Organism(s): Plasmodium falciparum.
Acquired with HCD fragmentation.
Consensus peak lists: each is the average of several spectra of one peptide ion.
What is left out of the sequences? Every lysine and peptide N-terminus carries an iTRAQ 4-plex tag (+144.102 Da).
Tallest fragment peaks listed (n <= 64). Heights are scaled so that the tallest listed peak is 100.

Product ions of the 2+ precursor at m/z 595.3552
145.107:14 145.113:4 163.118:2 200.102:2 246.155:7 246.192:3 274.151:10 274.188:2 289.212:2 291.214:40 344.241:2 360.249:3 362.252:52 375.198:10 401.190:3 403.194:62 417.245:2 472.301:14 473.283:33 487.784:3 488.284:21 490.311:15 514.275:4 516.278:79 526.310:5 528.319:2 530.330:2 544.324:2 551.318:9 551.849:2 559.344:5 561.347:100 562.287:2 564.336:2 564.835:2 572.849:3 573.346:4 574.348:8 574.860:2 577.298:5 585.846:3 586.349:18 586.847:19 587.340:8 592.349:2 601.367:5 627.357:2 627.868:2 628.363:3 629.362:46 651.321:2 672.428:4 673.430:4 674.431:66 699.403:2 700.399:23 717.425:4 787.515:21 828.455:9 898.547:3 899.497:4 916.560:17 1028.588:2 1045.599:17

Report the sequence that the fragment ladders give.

The neutral mass of the precursor (m/z 595.3552, 2+) is 1188.696 Da.

y series, read from the C-terminus, starting from water plus a proton (19.018):
y1 291.214: +272.196 = K(+144.10)
y2 362.252: +71.038 = A
y3 490.311: +128.059 = Q
y4 561.347: +71.036 = A
y5 674.431: +113.084 = L/I
y6 787.515: +113.084 = L/I
y7 916.560: +129.045 = E
Last y ion to MH+: 273.14 = E with the terminal +144.10

b ions read from the N-terminal end; the starting point is a proton (1.007):
b1 274.151: +273.144 = E with the terminal +144.10
b2 403.194: +129.043 = E
b3 516.278: +113.084 = L/I
b4 629.362: +113.084 = L/I
b5 700.399: +71.037 = A
b6 828.455: +128.056 = Q
b7 899.497: +71.042 = A
From the final b ion to the whole peptide (MH+ minus water): 272.20 = K(+144.10)

With a calculated mass of 1188.696 Da, EEILAQAK is the matched peptide. Telling L from I takes more than these masses.

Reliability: near certain
Annotation:
- cleaved tag, 145.11
- int. AQ, 200.10
- a1, 246.16
- b1, 274.15
- y1-NH3, 274.19
- y1, 291.21
- y2-H2O, 344.24
- y2, 362.25
- a2, 375.20
- b2, 403.19
- y3-H2O, 472.30
- y3-NH3, 473.28
- a3, 488.28
- y3, 490.31
- b3, 516.28
- y4-NH3, 544.32
- y4, 561.35
- precursor-H2O 2+, 586.35
- precursor-NH3 2+, 586.85
- precursor-NH3 2+ isotope, 587.34
- a4, 601.37
- b4, 629.36
- y5, 674.43
- b5, 700.40
- y6, 787.52
- b6, 828.46
- y7-H2O, 898.55
- b7, 899.50
- y7, 916.56